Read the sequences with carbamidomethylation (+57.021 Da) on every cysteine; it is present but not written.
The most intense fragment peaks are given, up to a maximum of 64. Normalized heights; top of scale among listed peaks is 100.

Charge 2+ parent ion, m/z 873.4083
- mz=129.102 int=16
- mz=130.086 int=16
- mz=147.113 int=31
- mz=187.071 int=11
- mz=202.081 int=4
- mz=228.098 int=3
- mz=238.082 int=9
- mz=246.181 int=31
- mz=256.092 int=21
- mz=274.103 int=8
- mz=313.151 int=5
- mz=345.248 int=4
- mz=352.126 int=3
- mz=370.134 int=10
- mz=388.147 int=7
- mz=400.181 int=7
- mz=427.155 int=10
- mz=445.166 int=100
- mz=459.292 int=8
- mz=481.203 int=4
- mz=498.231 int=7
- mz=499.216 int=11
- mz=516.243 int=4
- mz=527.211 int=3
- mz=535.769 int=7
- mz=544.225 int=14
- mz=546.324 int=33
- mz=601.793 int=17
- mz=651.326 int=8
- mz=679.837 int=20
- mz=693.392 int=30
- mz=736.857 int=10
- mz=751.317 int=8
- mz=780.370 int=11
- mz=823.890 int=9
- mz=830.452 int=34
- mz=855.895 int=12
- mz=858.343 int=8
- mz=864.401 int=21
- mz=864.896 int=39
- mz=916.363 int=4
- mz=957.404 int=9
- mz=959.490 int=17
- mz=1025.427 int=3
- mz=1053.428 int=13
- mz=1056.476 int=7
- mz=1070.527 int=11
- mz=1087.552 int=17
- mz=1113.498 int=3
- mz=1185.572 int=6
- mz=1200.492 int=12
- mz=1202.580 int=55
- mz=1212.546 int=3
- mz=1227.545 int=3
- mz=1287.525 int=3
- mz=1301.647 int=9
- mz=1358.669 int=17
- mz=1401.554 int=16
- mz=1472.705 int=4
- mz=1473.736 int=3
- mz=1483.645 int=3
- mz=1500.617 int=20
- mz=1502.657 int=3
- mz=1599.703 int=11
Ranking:
- [+42.0106]-GSSNGVDQEHFSNVVK [very high, 99%]
Mods: acetylation on the N-terminus
Molecular formula: C73H112N22O28
Monoisotopic mass: 1744.8016 Da
Explained intensity: 85%
Source protein: Tropomodulin-3 (TMOD3, Q9NYL9)
Location: 154-169
Taxon: Homo sapiens
Precursor neutral mass: 1744.802 Da
Fragment matches:
- mz=129.102 int=16 y1-H2O
- mz=130.086 int=16 y1-NH3
- mz=147.113 int=31 y1
- mz=187.071 int=11 b2
- mz=202.081 int=4 SN internal
- mz=228.098 int=3 ?
- mz=238.082 int=9 ?
- mz=246.181 int=31 y2
- mz=256.092 int=21 b3-H2O
- mz=274.103 int=8 b3
- mz=313.151 int=5 ?
- mz=345.248 int=4 y3
- mz=352.126 int=3 ?
- mz=370.134 int=10 b4-H2O
- mz=388.147 int=7 b4
- mz=400.181 int=7 GVDQ internal
- mz=427.155 int=10 b5-H2O
- mz=445.166 int=100 b5
- mz=459.292 int=8 y4
- mz=481.203 int=4 ?
- mz=498.231 int=7 ?
- mz=499.216 int=11 ?
- mz=516.243 int=4 ?
- mz=527.211 int=3 b10++
- mz=535.769 int=7 y9-NH3++
- mz=544.225 int=14 ?
- mz=546.324 int=33 y5
- mz=601.793 int=17 y10++
- mz=651.326 int=8 y11++
- mz=679.837 int=20 y12++
- mz=693.392 int=30 y6
- mz=736.857 int=10 y13++
- mz=751.317 int=8 ?
- mz=780.370 int=11 y14++
- mz=823.890 int=9 y15++
- mz=830.452 int=34 y7
- mz=855.895 int=12 ?
- mz=858.343 int=8 ?
- mz=864.401 int=21 prec-H2O++
- mz=864.896 int=39 prec-NH3++
- mz=916.363 int=4 b9
- mz=957.404 int=9 ?
- mz=959.490 int=17 y8
- mz=1025.427 int=3 a10
- mz=1053.428 int=13 b10
- mz=1056.476 int=7 ?
- mz=1070.527 int=11 y9-NH3
- mz=1087.552 int=17 y9
- mz=1113.498 int=3 ?
- mz=1185.572 int=6 ?
- mz=1200.492 int=12 b11
- mz=1202.580 int=55 y10
- mz=1212.546 int=3 ?
- mz=1227.545 int=3 ?
- mz=1287.525 int=3 b12
- mz=1301.647 int=9 y11
- mz=1358.669 int=17 y12
- mz=1401.554 int=16 b13
- mz=1472.705 int=4 y13
- mz=1473.736 int=3 ?
- mz=1483.645 int=3 ?
- mz=1500.617 int=20 b14
- mz=1502.657 int=3 ?
- mz=1599.703 int=11 b15

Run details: The material is from Homo sapiens. How were the ions fragmented? By HCD.